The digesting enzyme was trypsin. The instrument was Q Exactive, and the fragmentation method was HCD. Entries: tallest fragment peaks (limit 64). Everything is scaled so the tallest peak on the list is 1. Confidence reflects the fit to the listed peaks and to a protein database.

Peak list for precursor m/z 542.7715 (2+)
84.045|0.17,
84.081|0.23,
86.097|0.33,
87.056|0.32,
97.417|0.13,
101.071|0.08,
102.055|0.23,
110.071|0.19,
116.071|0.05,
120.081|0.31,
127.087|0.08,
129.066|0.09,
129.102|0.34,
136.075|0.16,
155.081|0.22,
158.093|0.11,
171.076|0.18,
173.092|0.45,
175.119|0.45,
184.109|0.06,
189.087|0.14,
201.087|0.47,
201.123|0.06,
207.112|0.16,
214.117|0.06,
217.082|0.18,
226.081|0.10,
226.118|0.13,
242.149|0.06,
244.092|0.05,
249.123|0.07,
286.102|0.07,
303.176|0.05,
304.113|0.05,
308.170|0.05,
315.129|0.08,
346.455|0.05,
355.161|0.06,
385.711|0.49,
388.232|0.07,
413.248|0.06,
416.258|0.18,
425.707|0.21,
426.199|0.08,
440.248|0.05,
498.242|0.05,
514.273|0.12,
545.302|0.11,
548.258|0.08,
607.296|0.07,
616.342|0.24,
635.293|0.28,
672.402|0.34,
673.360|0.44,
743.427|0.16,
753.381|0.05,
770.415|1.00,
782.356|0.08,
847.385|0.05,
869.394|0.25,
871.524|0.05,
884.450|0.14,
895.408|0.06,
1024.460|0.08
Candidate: AENPGAELQR, 0.99
Molecular formula: C44H73N15O17
Matched intensity: 58%
Backbone bonds with an ion: 8 of 9
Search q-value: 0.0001
Measured neutral mass: 1083.528 Da
Fragment matches:
84.045|0.17 <imm E-H2O>,
84.081|0.23 <?>,
86.097|0.33 <imm L/I>,
87.056|0.32 <imm N>,
97.417|0.13 <?>,
101.071|0.08 <imm Q>,
102.055|0.23 <imm E>,
110.071|0.19 <?>,
116.071|0.05 <?>,
120.081|0.31 <?>,
127.087|0.08 <internal-PG-CO>,
129.066|0.09 <internal-GA>,
129.102|0.34 <?>,
136.075|0.16 <?>,
155.081|0.22 <internal-PG>,
158.093|0.11 <y1-NH3>,
171.076|0.18 <?>,
173.092|0.45 <a2>,
175.119|0.45 <y1>,
184.109|0.06 <?>,
189.087|0.14 <?>,
201.087|0.47 <b2>,
201.123|0.06 <?>,
207.112|0.16 <?>,
214.117|0.06 <?>,
217.082|0.18 <?>,
226.081|0.10 <internal-EN-H2O>,
226.118|0.13 <internal-PGA>,
242.149|0.06 <internal-LQ>,
244.092|0.05 <internal-EN>,
249.123|0.07 <?>,
286.102|0.07 <?>,
303.176|0.05 <y2>,
304.113|0.05 <?>,
308.170|0.05 <?>,
315.129|0.08 <b3>,
346.455|0.05 <?>,
355.161|0.06 <internal-PGAE>,
385.711|0.49 <y7²⁺>,
388.232|0.07 <?>,
413.248|0.06 <?>,
416.258|0.18 <y3>,
425.707|0.21 <?>,
426.199|0.08 <?>,
440.248|0.05 <?>,
498.242|0.05 <y9-H2O²⁺>,
514.273|0.12 <?>,
545.302|0.11 <y4>,
548.258|0.08 <?>,
607.296|0.07 <?>,
616.342|0.24 <y5>,
635.293|0.28 <?>,
672.402|0.34 <?>,
673.360|0.44 <y6>,
743.427|0.16 <?>,
753.381|0.05 <y7-NH3>,
770.415|1.00 <y7>,
782.356|0.08 <b8>,
847.385|0.05 <?>,
869.394|0.25 <?>,
871.524|0.05 <?>,
884.450|0.14 <y8>,
895.408|0.06 <?>,
1024.460|0.08 <?>